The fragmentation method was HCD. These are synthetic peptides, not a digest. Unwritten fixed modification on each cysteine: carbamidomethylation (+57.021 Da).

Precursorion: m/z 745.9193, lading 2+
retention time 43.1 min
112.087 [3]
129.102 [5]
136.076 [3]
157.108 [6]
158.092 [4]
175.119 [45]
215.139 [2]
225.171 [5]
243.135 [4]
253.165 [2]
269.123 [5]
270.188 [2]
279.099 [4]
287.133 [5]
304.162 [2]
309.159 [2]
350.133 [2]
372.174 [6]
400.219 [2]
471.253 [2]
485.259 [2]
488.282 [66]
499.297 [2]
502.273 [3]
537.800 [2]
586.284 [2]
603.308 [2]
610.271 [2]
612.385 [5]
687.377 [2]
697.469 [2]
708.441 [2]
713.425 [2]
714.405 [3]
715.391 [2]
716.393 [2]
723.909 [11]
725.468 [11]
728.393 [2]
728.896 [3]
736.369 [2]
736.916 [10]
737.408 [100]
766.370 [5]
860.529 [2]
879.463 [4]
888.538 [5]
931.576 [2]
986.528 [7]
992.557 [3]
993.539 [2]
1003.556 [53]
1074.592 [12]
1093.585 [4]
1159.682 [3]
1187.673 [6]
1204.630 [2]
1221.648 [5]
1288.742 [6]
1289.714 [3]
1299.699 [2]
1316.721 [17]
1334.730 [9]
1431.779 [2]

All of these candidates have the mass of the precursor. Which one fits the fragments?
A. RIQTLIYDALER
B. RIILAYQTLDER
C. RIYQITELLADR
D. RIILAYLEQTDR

Answer: A
Matched fragment ions of the b and y series: 20 for A, 7 for B, 6 for C and 5 for D.

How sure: almost certain, 99%
Explained peaks: R-NH3 immonium (112.09) | Y immonium (136.08) | y1-H2O+ (157.11) | y1-NH3+ (158.09) | y1+ (175.12) | internal TL (215.14) | internal LE (243.14) | b2-NH3+ (253.17) | b2+ (270.19) | internal YD (279.10) | y2-NH3+ (287.13) | y2+ (304.16) | internal YDA (350.13) | y3-NH3+ (400.22) | y4-NH3+ (471.25) | y4+ (488.28) | b4+ (499.30) | b8++ (502.27) | b9++ (537.80) | y5-NH3+ (586.28) | y5+ (603.31) | b5+ (612.39) | a6+ (697.47) | b6-NH3+ (708.44) | b6+ (725.47) | parent-H2O++ (736.92) | parent-NH3++ (737.41) | y6+ (766.37) | a7+ (860.53) | y7+ (879.46) | b7+ (888.54) | b8-NH3+ (986.53) | b8+ (1003.56) | b9+ (1074.59) | y9+ (1093.59) | a10+ (1159.68) | b10+ (1187.67) | y10-NH3+ (1204.63) | y10+ (1221.65) | b11-NH3+ (1299.70) | b11+ (1316.72) | y11+ (1334.73)